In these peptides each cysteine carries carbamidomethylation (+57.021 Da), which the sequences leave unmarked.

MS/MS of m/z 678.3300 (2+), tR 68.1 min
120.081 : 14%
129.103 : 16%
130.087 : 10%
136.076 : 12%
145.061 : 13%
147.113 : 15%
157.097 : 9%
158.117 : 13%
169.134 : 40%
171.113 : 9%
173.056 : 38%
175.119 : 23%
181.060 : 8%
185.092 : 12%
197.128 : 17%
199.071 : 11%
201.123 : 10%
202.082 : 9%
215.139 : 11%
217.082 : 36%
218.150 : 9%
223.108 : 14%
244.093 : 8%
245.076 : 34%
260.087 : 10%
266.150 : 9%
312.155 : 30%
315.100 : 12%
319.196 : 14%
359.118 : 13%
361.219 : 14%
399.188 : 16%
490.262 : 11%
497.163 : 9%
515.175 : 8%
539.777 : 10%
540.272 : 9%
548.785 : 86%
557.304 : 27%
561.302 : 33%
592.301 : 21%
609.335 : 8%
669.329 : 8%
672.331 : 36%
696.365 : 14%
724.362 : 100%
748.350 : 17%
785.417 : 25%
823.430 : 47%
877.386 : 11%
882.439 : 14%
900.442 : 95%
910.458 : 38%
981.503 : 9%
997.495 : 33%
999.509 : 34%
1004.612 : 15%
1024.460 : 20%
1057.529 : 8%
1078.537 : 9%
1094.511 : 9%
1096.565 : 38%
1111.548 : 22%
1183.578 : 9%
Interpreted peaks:
- 129.103: y(1)-H2O
- 130.087: y(1)-NH3
- 145.061: a(1)
- 147.113: y(1)
- 157.097: int. SP-CO
- 169.134: int. PV-CO
- 173.056: b(1)
- 185.092: int. SP
- 197.128: int. PV
- 199.071: int. DT-H2O
- 201.123: y(2)-NH3
- 217.082: int. DT
- 218.150: y(2)
- 260.087: b(2)
- 312.155: int. PVD
- 319.196: y(3)
- 399.188: int. SPVD
- 539.777: y(10)-H2O(2+)
- 540.272: y(5)-NH3
- 548.785: y(10)(2+)
- 557.304: y(5)
- 592.301: y(11)(2+)
- 672.331: y(6)
- 785.417: y(7)
- 882.439: y(8)-H2O
- 900.442: y(8)
- 981.503: y(9)-H2O
- 999.509: y(9)
- 1096.565: y(10)
Potential peptides:
1. (+43.01)-Q(+0.98)SPVDIDTHTAK | 0.80
2. (+43.01)-QSPVDIDTHTAK isolated at M+1 | 0.05
From protein: Carbonic anhydrase 2 (CA2, P00918); Residues: 28-39; Species: Homo sapiens; Observed mass: 1354.645 Da

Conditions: The sample comes from Homo sapiens. Recorded for this sample: run type: fraction series; strain: HEK293; material: cells; dose: 250 µg peptide; fraction: 01. Proteolytic enzyme: trypsin. Fragmentation | HCD.